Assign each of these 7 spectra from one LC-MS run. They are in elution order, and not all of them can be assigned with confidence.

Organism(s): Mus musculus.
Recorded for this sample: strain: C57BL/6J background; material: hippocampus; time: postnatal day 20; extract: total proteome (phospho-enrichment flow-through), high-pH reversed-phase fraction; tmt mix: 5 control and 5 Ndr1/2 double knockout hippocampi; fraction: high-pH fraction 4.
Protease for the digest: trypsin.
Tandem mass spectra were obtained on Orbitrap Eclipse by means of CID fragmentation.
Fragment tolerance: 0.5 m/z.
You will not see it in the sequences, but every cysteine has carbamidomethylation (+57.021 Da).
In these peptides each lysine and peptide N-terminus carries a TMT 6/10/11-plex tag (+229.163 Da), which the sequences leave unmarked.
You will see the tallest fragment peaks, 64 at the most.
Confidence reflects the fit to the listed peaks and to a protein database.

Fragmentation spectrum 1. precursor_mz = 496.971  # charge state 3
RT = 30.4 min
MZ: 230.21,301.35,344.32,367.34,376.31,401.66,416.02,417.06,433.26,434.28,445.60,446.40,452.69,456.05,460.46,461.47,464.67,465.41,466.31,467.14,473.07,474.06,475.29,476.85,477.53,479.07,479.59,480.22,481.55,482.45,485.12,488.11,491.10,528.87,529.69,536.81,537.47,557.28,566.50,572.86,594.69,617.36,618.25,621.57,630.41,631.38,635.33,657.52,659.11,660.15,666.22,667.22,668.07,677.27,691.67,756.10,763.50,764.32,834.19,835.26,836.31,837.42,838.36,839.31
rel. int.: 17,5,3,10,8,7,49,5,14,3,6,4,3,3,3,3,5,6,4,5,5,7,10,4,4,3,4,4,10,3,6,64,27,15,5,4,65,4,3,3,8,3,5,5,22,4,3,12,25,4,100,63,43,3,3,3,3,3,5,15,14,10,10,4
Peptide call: DNAEPKK
How sure: 70%
Measured neutral mass: 1487.891 Da
Ion assignments: b2²⁺ 230.21 | y2²⁺ 367.34 | y1 376.31 | y3²⁺ 416.02 | precursor-H2O³⁺ 491.10 | y6²⁺ 572.86 | b4 659.11 | b4 isotope 660.15

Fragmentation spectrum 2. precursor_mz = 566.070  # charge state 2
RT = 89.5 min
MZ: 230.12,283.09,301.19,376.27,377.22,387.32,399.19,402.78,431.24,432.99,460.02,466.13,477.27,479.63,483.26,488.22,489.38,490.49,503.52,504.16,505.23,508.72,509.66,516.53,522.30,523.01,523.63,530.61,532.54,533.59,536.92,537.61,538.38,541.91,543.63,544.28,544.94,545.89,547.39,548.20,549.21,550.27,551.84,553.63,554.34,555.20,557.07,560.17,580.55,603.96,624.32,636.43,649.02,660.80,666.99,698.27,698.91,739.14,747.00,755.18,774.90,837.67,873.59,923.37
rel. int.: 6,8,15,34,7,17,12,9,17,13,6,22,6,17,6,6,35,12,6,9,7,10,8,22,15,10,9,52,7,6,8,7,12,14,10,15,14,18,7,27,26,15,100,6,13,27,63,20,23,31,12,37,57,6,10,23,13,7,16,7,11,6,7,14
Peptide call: none found
Measured neutral mass: 1130.125 Da

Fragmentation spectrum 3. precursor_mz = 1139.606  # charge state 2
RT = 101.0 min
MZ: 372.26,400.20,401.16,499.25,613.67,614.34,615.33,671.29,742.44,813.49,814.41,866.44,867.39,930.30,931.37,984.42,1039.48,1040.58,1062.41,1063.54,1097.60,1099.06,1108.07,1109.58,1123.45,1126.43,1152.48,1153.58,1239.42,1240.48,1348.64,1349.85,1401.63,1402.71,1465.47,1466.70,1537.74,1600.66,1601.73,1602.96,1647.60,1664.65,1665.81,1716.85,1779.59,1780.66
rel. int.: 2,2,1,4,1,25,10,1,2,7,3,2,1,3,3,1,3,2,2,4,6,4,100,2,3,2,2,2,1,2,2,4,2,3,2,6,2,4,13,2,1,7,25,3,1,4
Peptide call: not identified
Measured neutral mass: 2277.197 Da

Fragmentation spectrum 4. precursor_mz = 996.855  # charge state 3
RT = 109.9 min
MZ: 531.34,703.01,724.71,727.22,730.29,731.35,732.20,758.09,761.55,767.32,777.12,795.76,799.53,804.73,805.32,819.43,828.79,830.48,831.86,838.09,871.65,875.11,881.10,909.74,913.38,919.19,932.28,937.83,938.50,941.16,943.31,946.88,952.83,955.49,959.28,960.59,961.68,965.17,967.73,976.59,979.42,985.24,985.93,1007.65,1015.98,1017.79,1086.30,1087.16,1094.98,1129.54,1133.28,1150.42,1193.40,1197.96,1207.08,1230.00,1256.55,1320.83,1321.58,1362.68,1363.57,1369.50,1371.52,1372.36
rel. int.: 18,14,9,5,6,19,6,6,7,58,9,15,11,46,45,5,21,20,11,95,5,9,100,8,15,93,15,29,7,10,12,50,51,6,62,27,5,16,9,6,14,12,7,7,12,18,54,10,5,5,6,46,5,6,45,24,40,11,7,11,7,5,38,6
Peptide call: no confident match
Measured neutral mass: 2987.543 Da

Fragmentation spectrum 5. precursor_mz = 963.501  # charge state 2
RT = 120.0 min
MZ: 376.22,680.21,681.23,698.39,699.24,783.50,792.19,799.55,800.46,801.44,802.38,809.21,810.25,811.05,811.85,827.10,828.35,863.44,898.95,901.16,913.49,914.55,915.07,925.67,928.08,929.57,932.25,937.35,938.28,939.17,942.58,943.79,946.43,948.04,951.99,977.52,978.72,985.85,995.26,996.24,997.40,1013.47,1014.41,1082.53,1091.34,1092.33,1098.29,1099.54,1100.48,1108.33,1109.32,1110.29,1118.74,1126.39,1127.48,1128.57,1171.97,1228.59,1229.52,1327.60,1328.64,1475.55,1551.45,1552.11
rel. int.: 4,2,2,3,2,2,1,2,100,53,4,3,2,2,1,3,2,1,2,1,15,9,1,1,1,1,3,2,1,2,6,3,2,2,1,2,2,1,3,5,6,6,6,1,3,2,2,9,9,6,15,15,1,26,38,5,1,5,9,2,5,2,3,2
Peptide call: unidentified
Measured neutral mass: 1924.987 Da

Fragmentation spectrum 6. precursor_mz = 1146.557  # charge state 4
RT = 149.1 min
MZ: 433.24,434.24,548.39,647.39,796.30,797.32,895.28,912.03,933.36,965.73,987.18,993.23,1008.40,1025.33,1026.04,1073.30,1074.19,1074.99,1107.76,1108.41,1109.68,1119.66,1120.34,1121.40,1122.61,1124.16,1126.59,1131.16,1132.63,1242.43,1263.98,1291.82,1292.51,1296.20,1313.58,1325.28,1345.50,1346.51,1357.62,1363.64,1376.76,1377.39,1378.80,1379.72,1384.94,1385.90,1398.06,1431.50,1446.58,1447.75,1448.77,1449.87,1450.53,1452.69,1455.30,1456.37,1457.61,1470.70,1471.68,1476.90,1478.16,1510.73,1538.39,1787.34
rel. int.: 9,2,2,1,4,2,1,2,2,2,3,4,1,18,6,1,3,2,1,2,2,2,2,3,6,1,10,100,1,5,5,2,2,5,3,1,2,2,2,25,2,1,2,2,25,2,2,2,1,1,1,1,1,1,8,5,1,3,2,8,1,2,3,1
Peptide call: YSNSDVIIYVGCGERGNEMSEVLRDFPELTM[+15.9949]EVDGK
How sure: 85%
Mods: oxidation on M31
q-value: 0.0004
Measured neutral mass: 4582.199 Da
Ion assignments: y2 433.24 | y2 isotope 434.24 | b5 796.30 | b5 isotope 797.32 | b25³⁺ 1025.33 | b26³⁺ 1074.19 | y8-H2O 1119.66 | b8 1121.40 | y10 1363.64 | b24-H2O²⁺ 1470.70 | y11 1510.73

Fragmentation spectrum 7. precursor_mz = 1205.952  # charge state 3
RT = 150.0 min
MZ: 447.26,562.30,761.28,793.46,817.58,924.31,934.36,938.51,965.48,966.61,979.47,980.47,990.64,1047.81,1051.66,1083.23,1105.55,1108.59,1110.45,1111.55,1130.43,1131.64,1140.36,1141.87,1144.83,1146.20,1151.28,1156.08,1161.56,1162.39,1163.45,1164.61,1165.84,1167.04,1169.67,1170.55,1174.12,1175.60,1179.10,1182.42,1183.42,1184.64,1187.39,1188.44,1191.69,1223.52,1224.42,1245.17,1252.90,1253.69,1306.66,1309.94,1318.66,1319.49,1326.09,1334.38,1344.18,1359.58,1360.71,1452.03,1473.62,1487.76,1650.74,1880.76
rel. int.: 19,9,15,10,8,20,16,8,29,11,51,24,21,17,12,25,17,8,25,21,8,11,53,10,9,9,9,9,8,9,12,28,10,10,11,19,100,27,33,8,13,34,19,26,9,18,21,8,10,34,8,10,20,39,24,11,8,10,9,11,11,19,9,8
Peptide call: unidentified
Measured neutral mass: 3614.834 Da